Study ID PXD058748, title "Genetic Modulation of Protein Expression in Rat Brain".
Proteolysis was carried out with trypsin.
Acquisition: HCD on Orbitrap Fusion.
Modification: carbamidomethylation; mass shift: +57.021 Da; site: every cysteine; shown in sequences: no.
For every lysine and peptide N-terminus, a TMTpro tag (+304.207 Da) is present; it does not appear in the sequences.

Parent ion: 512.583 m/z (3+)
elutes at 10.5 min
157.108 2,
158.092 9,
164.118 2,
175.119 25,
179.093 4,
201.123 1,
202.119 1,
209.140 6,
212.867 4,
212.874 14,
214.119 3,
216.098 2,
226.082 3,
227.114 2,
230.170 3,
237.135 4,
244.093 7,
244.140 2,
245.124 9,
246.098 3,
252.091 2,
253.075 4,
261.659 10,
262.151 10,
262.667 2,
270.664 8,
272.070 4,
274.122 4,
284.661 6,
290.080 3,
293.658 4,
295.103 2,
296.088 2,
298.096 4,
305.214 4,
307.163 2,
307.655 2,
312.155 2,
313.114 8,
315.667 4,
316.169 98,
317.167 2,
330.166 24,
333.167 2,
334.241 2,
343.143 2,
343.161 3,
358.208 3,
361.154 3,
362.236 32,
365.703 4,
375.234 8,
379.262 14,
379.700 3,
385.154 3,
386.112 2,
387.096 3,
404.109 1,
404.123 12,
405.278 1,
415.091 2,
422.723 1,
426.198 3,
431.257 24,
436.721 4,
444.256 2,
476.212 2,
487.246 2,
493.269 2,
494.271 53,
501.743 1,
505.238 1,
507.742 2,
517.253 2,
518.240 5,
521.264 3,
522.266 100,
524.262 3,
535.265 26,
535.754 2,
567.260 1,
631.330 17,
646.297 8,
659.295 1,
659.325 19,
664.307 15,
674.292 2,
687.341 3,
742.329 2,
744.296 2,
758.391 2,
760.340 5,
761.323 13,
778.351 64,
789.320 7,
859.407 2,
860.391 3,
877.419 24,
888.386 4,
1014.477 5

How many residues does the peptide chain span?
The peptide has 10 residues.

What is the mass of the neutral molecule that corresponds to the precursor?
1534.727 Da; that is (m/z − 1.00728) times 3.

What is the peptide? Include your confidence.
1. GCHVNECLSR [very strong]

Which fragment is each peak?
157.11 -> y1-H2O; 158.09 -> y1-NH3; 175.12 -> y1; 201.12 -> int(LS); 209.14 -> int(HV-CO); 214.12 -> int(VN); 216.10 -> int(NE-CO); 226.08 -> int(NE-H2O); 237.14 -> int(HV); 244.09 -> int(NE); 244.14 -> y2-H2O; 245.12 -> y2-NH3; 262.15 -> y2; 272.07 -> int(EC-H2O); 274.12 -> int(CL); 290.08 -> int(EC); 298.10 -> int(CH); 305.21 -> cleaved tag; 330.17 -> b3^2+; 334.24 -> a1; 343.14 -> int(CLS-H2O); 343.16 -> int(VNE); 358.21 -> y3-NH3; 361.15 -> int(CLS); 362.24 -> b1; 375.23 -> y3; 379.70 -> b4^2+; 386.11 -> int(NEC-H2O); 404.12 -> int(NEC); 436.72 -> b5^2+; 494.27 -> a2; 507.74 -> y8^2+; 517.25 -> y4-H2O; 518.24 -> y4-NH3; 522.27 -> b2; 535.27 -> y4; 631.33 -> a3; 646.30 -> y5-H2O; 659.33 -> b3; 664.31 -> y5; 758.39 -> b4; 760.34 -> y6-H2O; 761.32 -> y6-NH3; 778.35 -> y6; 859.41 -> y7-H2O; 860.39 -> y7-NH3; 877.42 -> y7; 1014.48 -> y8